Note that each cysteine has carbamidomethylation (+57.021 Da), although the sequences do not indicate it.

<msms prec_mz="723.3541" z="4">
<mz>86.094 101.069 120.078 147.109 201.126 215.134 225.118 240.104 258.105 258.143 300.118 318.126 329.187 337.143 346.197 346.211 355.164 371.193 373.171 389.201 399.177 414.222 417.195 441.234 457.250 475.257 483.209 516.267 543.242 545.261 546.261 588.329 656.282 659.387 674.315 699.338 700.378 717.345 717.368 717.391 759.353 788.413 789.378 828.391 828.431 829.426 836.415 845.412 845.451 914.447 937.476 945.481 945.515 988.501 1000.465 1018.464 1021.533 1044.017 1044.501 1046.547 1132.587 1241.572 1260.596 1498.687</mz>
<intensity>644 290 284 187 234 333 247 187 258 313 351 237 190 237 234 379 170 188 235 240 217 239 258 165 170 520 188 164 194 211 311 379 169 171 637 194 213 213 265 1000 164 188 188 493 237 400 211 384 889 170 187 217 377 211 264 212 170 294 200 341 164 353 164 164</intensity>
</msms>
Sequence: TSEVQELQNDLDRETSSLQELEAQK
Assignment confidence: 90%
Mods: none
Chemical formula: C118H196N34O50
Monoisotopic mass: 2889.3840 Da
Matched intensity: 37%
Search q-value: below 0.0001
Source protein: Epidermal growth factor receptor substrate 15-like 1 (EPS15L1, Q9UBC2)
Residues: 418-442
Precursor neutral mass: 2889.387 Da
Peak assignments:
- immonium L/I, 86.09
- y2-NH3, 258.14
- b3-H2O, 300.12
- b3, 318.13
- y3-NH3, 329.19
- y3, 346.21
- int(QEL), 371.19
- y7-H2O^2+, 414.22
- b4, 417.20
- y4-H2O, 457.25
- y4, 475.26
- b5, 545.26
- y5, 588.33
- b6-H2O, 656.28
- b6, 674.32
- y6, 717.37
- y7, 845.45
- y17^2+, 988.50
- y18-NH3^2+, 1044.02
- y10, 1132.59

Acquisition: The sample is from Homo sapiens. Conditions of this sample: material: induced pluripotent stem cells; strain: 32R1-P32. The proteins were cleaved with trypsin. Source instrument: TripleTOF 5600.